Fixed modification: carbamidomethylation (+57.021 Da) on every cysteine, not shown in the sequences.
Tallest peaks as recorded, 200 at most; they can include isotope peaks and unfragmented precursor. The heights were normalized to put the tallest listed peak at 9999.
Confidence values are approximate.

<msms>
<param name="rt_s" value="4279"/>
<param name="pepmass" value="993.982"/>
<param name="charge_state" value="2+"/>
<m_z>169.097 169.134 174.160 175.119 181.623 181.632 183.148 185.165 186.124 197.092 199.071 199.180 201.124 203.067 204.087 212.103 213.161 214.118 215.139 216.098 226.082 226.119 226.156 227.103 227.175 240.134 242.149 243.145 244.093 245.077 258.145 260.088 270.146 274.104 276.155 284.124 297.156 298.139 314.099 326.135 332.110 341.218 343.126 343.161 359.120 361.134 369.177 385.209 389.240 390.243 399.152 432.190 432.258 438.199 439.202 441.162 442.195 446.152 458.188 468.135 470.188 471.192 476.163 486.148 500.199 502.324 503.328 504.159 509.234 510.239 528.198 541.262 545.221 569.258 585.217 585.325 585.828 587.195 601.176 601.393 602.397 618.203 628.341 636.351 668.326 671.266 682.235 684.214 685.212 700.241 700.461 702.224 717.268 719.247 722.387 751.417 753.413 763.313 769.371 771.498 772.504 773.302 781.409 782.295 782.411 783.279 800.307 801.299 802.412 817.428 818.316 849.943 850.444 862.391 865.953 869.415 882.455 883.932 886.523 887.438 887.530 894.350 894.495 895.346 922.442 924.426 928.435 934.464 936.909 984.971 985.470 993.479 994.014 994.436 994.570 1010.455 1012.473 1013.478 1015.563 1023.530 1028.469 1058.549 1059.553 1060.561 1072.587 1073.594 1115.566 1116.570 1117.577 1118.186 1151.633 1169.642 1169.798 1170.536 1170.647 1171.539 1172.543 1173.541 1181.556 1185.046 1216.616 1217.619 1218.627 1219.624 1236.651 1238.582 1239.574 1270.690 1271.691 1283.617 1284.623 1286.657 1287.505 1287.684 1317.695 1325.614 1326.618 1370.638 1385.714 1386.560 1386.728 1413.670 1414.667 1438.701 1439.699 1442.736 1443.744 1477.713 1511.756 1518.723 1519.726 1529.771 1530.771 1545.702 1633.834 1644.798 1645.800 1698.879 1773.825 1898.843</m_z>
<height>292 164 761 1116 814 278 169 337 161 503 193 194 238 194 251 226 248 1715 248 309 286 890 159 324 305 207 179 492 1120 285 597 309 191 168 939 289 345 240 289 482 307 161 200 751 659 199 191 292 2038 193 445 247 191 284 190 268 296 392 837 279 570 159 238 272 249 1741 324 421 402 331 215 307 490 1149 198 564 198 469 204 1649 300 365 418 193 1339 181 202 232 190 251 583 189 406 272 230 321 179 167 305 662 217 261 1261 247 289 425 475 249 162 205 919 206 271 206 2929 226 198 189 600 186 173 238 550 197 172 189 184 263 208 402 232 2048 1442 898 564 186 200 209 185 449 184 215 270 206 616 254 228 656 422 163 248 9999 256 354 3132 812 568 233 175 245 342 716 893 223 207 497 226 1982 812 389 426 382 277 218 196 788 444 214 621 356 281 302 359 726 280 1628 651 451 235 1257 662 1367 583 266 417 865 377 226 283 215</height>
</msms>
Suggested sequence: VNEDSGDTPGEDAVVILEK, firm
Formula: C83H135N21O35 | Monoisotopic mass: 1985.9429 Da | Matched intensity: 51% | Bond coverage: 16 of 18 | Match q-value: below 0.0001 | Protein match: m7GpppX diphosphatase (Dcps, G3HFJ1) | Position in protein: 67-85 | Measured neutral mass: 1985.949 Da | Stretches of unproven order: V1-N2, E18-K19
Explained peaks:
ion	m/z
y2	276.155
y3	389.240
y4	502.324
y5	601.393
y6	700.461
y7	771.498
y8	886.523
y9	1015.563
y10	1072.587
y11	1169.642
y11 2+	585.325
y12	1270.690
y13	1385.714
y14	1442.736
y15	1529.771
y16	1644.798
y17	1773.825
b2	214.118
b3	343.161
b4	458.188
b5	545.221
b7	717.268
b8	818.316
b13	1287.505
b14	1386.560
y2-H2O	258.145
y11-H2O	1151.633
y15-H2O	1511.756
b2-NH3	197.092
b3-NH3	326.135
b4-NH3	441.162
b5-NH3	528.198
b6-NH3	585.217
b7-NH3	700.241
b8-H2O	800.307
a2	186.124
precursor-H2O 2+	984.971
internal VI-CO	185.165
internal IL-CO	199.180
internal DS	203.067
internal VI	213.161
internal NE-CO	216.098
internal NE-H2O	226.082
internal IL	227.175
internal NE	244.093
internal ED	245.077
internal DSG	260.088
internal GDT	274.104
internal PGE	284.124
internal EDS-H2O	314.099
internal EDS	332.110
internal NED	359.120
internal SGDT	361.134
internal DAVV	385.209
internal PGED	399.152
internal NEDS	446.152
internal PGEDA	470.188
internal PGEDAV	569.258
y3 isotope	390.243
internal PGEDA isotope	471.192
y4 isotope	503.328
y11 2+ isotope	585.828
y5 isotope	602.397
y7 isotope	772.504
y8 isotope	887.530
precursor-H2O 2+ isotope	985.470
y10 isotope	1073.594
y11 isotope	1170.647
y12 isotope	1271.691
y13 isotope	1386.728
y14 isotope	1443.744
y15 isotope	1530.771
y16 isotope	1645.800

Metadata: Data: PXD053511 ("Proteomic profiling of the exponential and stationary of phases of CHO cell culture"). The sample originates from Cricetulus griseus. Sample conditions: strain: CHO-K1GS (non-antibody producing); material: cell pellet; medium: CD FortiCHO with 4 mM L-glutamine; treatment: cycloheximide before harvest; dose: 100 µg/ml for 5 min; time: 96 h (exponential phase). The protease here was trypsin. Measured on Orbitrap Eclipse (HCD).